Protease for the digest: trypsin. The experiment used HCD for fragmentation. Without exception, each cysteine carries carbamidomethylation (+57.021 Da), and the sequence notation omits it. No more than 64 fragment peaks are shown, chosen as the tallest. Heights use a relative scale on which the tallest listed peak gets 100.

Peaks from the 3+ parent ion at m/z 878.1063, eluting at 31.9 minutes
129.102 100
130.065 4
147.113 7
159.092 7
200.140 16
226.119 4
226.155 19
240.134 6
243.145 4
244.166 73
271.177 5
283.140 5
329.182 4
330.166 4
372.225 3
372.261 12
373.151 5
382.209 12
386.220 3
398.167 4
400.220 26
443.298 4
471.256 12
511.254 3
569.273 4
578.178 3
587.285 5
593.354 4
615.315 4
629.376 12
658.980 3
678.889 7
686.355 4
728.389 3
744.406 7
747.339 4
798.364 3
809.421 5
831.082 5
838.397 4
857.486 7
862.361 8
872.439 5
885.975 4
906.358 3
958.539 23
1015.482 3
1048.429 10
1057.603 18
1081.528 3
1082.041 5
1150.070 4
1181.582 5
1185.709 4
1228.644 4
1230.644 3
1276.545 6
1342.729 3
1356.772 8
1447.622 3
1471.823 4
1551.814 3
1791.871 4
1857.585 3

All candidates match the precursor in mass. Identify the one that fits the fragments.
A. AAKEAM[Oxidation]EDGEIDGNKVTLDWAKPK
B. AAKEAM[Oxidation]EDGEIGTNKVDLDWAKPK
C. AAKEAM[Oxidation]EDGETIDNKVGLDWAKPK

A fits best. b and y ion matches: 24 for A, 16 for B and 16 for C.

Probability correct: 99%
Peak annotations: y1 147.113; y2 244.166; y3 372.261; y4 443.298; y5 629.376; y6 744.406; y7 857.486; y8 958.539; y9 1057.603; y10 1185.709; y10(2+) 593.354; y12 1356.772; y12(2+) 678.889; y16(2+) 885.975; y19(2+) 1081.528; y21(2+) 1181.582; b3 271.177; b4 400.220; b5 471.256; b7 747.339; b8 862.361; b10 1048.429; b12 1276.545; b14 1447.622; y1-18 129.102; y2-18 226.155; b4-18 382.209; b8-64 798.364; a4 372.225; p-17(3+) 872.439; int AK 200.140; int NK 243.145; int AKE 329.182; int TLD 330.166; int DWA 373.151; int WAK 386.220; imm(W) 159.092